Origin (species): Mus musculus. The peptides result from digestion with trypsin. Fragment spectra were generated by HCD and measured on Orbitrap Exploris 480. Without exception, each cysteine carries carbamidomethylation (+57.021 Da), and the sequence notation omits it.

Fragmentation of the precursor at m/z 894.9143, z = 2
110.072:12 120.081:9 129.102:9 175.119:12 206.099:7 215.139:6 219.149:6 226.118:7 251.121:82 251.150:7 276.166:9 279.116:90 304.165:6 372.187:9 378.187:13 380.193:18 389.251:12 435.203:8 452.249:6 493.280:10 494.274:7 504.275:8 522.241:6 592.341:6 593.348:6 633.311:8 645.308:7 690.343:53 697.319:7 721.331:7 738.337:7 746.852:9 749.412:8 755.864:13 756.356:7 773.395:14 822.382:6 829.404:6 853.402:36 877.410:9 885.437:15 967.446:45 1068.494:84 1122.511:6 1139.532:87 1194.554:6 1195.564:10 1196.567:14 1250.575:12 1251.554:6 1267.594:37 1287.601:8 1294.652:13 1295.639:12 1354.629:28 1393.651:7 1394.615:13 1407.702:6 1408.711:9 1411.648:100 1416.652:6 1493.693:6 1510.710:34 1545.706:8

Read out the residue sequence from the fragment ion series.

The precursor at m/z 894.9143, charge 2+, has a neutral mass of 1787.814 Da.

y ions in order from the C-terminus, measured from water plus a proton (19.018):
y1 175.119: +156.101 = R
y2 276.166: +101.047 = T
y3 389.251: +113.085 = L/I
y4 504.275: +115.024 = D
y5 633.311: +129.036 = E
y6 690.343: +57.032 = G
y7 853.402: +163.059 = Y
y8 967.446: +114.044 = N
y9 1068.494: +101.048 = T
y10 1139.532: +71.038 = A
y11 1267.594: +128.062 = Q
y12 1354.629: +87.035 = S
y13 1411.648: +57.019 = G
y14 1510.710: +99.062 = V
What is left from the last y ion to MH+: 278.11 = a gap that may be F + M (this step gives no order)

Reading from the N-terminal end, the b series starts at a proton (1.007):
b2 279.116: +278.109 = a gap that may be D + Y, or F + M (this step gives no order)
b3 378.187: +99.071 = V
b4 435.203: +57.016 = G
b5 522.241: +87.038 = S
b7 721.331: +199.090 = a gap that may be A + Q (this step gives no order)
b8 822.382: +101.051 = T

What the steps support is (278.109 Da)VGSQATNYGEDLTR; they leave the rest open. L is written for L/I.

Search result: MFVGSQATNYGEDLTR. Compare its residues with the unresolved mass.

MF weighs 278.109, for the gap of 278.109.
Peptide mass: 1787.815 Da (calculated).

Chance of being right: 99%
Assignments:
Imm-F	120.08
y1	175.12
internal LT	215.14
a2	251.12
y2	276.17
b2	279.12
internal FVG	304.17
internal VGSQ	372.19
b3	378.19
y3	389.25
b4	435.20
y4	504.28
b5	522.24
y5	633.31
y6	690.34
y13-H2O^2+	697.32
b7	721.33
y14-H2O^2+	746.85
y14^2+	755.86
b8	822.38
y15^2+	829.40
y7	853.40
y8	967.45
y9	1068.49
y10-NH3	1122.51
y10	1139.53
y11-NH3	1250.58
y11	1267.59
y12	1354.63
y13-H2O	1393.65
y13-NH3	1394.62
y13	1411.65
y14-NH3	1493.69
y14	1510.71